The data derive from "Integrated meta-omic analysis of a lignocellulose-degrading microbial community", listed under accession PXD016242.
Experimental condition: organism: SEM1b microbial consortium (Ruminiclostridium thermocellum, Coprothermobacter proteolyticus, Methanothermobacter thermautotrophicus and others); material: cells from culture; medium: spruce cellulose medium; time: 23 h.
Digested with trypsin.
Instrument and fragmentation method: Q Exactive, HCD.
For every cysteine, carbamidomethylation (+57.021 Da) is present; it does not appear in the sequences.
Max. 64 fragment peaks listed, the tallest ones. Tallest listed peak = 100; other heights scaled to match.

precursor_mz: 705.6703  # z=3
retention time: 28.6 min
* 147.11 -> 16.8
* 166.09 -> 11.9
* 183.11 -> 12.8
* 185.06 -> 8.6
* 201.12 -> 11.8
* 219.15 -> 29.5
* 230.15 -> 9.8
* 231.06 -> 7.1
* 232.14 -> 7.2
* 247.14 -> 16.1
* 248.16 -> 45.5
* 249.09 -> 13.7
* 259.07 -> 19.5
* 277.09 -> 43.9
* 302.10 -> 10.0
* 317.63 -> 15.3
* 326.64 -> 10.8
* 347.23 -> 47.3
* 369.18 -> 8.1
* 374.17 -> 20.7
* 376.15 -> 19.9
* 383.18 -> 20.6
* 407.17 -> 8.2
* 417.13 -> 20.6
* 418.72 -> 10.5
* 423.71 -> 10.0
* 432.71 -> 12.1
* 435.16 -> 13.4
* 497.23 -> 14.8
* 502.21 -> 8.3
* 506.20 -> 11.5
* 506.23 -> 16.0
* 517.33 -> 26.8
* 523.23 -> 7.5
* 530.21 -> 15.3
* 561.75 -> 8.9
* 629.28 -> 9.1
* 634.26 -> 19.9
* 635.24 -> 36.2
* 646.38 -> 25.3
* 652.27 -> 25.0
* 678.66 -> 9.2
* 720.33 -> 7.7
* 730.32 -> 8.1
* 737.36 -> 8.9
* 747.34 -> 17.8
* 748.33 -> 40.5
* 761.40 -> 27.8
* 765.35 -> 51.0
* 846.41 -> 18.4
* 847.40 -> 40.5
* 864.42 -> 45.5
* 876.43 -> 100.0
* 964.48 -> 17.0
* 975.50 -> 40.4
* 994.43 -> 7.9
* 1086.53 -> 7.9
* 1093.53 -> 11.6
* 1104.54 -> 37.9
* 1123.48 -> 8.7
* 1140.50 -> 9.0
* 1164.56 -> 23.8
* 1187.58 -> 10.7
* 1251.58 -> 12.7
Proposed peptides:
* QEGHAELVM[+15.9949]EVDDEGIVTK: near certain, 99%
Mods: oxidation on M9
Formula: C88H143N23O35S
Calculated monoisotopic mass: 2113.9838 Da
Precursor mass error: +2.5 ppm
Intensity explained: 83%
Cleavages seen: 13 of 18
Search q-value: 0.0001
From protein: Coenzyme F420 hydrogenase subunit alpha (frhA, P19496)
Precursor neutral mass: 2113.989 Da
What each peak is:
y1: 147.11
int. VT-H2O: 183.11
int. VT: 201.12
y2-H2O: 230.15
int. DD: 231.06
y2: 248.16
int. M[+15.9949]E-CO: 249.09
int. M[+15.9949]E-H2O: 259.07
int. M[+15.9949]E: 277.09
int. DEG: 302.10
b6-H2O(2+): 317.63
b6(2+): 326.64
y3: 347.23
b7-H2O(2+): 374.17
int. VM[+15.9949]E: 376.15
b7(2+): 383.18
int. DDEG: 417.13
b8-H2O(2+): 423.71
b8(2+): 432.71
b4-NH3: 435.16
b9-H2O(2+): 497.23
b5-NH3: 506.20
b9(2+): 506.23
y5: 517.33
b5: 523.23
b10-H2O(2+): 561.75
b6-H2O: 634.26
b6-NH3: 635.24
y6: 646.38
b6: 652.27
a7: 737.36
b7-H2O: 747.34
b7-NH3: 748.33
y7: 761.40
b7: 765.35
b8-H2O: 846.41
b8-NH3: 847.40
b8: 864.42
y8: 876.43
y9: 975.50
b9-NH3: 994.43
y10-H2O: 1086.53
y10: 1104.54
b10-NH3: 1123.48
b10: 1140.50
y11-CH4SO: 1187.58
y11: 1251.58